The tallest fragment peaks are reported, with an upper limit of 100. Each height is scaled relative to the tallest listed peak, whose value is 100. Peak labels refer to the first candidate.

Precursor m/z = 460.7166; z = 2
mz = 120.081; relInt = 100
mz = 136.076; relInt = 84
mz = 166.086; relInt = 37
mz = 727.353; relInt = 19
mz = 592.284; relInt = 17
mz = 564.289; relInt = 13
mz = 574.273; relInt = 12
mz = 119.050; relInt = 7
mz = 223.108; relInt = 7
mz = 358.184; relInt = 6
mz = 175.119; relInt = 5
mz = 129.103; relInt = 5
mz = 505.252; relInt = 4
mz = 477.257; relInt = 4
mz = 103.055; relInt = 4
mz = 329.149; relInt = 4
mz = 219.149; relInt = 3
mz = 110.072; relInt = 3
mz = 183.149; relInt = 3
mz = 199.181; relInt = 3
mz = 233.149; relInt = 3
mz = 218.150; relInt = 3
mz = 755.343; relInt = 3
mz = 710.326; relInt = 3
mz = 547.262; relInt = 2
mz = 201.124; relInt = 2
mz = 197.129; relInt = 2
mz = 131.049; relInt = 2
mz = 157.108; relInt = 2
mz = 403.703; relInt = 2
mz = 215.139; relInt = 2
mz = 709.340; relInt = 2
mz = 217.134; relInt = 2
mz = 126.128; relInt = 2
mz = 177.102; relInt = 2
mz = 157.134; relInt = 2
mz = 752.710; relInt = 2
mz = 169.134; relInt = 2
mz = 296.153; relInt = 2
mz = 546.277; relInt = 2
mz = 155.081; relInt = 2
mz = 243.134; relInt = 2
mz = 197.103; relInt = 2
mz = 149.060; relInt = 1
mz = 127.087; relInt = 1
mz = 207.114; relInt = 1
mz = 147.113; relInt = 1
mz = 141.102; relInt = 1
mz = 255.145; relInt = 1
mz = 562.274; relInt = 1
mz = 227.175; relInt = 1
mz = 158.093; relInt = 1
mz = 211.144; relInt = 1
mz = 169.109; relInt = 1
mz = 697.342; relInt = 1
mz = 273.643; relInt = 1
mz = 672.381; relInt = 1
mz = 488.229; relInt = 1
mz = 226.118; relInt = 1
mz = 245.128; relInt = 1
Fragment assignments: 166.086 = y1 +F; 329.149 = y2 +Y; 358.184 = b4; 505.252 = b5 +F; 592.284 = b6 +S; 755.343 = b7 +Y; 197.103 = b2-NH3; 488.229 = b5-NH3; 574.273 = b6-H2O; 477.257 = a5; 564.289 = a6; 727.353 = a7; 120.081 = immonium F; 136.076 = immonium Y
Ranked matches:
  RGSGFSYF, 0.90
PTMs: none
Formula: C43H57N11O12
Calculated monoisotopic mass: 919.4188 Da
Precursor error: -0.2 ppm
Matched intensity: 75%
Bonds covered: 4 of 7
Source protein: Uncharacterized protein (BOX15_Mlig004023g1, A0A267E625)
Residues: 102-109
Termini: one end was not made by the enzyme
Residues the ladder does not order: R1-G4

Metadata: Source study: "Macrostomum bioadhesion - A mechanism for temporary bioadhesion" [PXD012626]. The analysed material came from Macrostomum lignano. Recorded for this sample: strain: DV1. The protein sample was treated with trypsin for digestion. The mass spectrometer used was Q Exactive, with HCD as the fragmentation method.